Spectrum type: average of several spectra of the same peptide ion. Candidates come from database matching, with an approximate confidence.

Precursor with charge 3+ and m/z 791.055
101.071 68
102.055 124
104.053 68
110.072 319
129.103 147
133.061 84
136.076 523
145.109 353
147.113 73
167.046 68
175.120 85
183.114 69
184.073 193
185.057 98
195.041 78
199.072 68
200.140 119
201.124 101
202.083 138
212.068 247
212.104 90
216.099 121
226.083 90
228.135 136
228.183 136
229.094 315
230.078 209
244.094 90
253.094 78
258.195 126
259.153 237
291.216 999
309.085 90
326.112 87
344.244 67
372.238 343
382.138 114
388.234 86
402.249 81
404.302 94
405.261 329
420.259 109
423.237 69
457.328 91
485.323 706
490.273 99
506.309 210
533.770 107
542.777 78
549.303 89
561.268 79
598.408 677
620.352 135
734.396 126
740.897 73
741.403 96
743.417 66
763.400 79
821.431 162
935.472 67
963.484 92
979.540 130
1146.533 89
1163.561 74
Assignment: [iTRAQ4plex]-NILLSS[Phospho]NEINNNSNNTNK[iTRAQ4plex]
Confidence: 0.50
Alternatives: [iTRAQ4plex]-NILLS[Phospho]SNEINNNSNNTNK[iTRAQ4plex], 0.45
Localization is not certain.
From protein: Niemann-Pick type C1-related protein (NCR1, Q8I266) | Protein positions: 992-1009 | Organism: Plasmodium falciparum
Peak identities for the leading candidate:
- immonium E, 102.055
- tag ion, 145.109
- internal-LS-H2O, 183.114
- internal-NS-H2O, 184.073
- internal-IN-CO, 200.140
- internal-LS, 201.124
- internal-NS, 202.083
- internal-NT, 216.099
- internal-NE-H2O, 226.083
- internal-IN, 228.135
- internal-NN, 229.094
- internal-NE, 244.094
- b1, 259.153
- y1, 291.216
- a2, 344.244
- b2, 372.238
- y2-NH3, 388.234
- y2, 405.261
- a3, 457.328
- b3, 485.323
- y3, 506.309
- b4, 598.408
- y4, 620.352
- y5, 734.396
- y6, 821.431
- y7, 935.472
- y9-NH3, 1146.533
- y9, 1163.561

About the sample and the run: The origin of the sample is Plasmodium falciparum. Frag. method: HCD.